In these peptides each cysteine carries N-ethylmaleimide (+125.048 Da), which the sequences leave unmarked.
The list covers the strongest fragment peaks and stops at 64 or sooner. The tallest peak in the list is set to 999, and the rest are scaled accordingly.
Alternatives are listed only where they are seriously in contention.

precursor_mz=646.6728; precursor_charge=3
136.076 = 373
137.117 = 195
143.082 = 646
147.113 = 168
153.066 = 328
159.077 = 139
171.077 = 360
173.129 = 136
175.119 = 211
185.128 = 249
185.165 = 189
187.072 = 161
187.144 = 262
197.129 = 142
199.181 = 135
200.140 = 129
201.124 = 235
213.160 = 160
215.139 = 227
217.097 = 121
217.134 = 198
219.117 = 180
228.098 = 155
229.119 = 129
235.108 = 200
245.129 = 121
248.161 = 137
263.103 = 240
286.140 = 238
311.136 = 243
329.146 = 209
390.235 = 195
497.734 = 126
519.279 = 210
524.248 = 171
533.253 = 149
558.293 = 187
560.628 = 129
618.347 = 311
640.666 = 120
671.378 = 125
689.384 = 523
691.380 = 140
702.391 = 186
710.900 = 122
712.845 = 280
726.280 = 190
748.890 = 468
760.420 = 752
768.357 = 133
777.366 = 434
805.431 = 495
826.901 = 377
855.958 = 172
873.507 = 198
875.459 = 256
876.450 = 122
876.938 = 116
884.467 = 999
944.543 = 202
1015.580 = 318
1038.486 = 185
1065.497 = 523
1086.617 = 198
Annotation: y1 +K 147.113, y2 +T 248.161, y4 +AA 390.235, y5 +E 519.279, y6 +V 618.347, y7 +A 689.384, y8 +A 760.420, y9 +I 873.507, y10 +A 944.543, y11 +A 1015.580, y12 +A 1086.617, y15++ +ASH 691.380, y16++ +D 748.890, y17++ +I 805.431, y18++ +T 855.958, y19++ +G 884.467, b2 +(ac)-GA 171.077, b3 +G 228.098, b4 +T 329.146, b11++ 497.734, b12 +A 1065.497, b12++ 533.253, y7-H2O 671.378, y19-H2O++ 875.459, b2-H2O 153.066, b4-H2O 311.136, b12-H2O++ 524.248, a2 143.082, parent-H2O+++ 640.666, internal GT 159.077, internal AI 185.128, internal DA 187.072, internal TI-CO 187.144, internal TI-H2O 197.129, internal ID-CO 201.124, internal TI 215.139, internal ID 229.119
Top candidate: (ac)-GAGTIDASHAAAIAAVEAATK, probability 0.80
Observed mass: 1936.997 Da

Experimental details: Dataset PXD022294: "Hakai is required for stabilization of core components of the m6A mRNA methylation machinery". Biological source: Drosophila melanogaster. Sample details: strain: S2R+; material: cells; silac mix: Hakai knockdown (heavy) vs lacZ control knockdown (light), forward. The protein sample was treated with trypsin for digestion. MS/MS on Q Exactive Plus, fragmentation by HCD.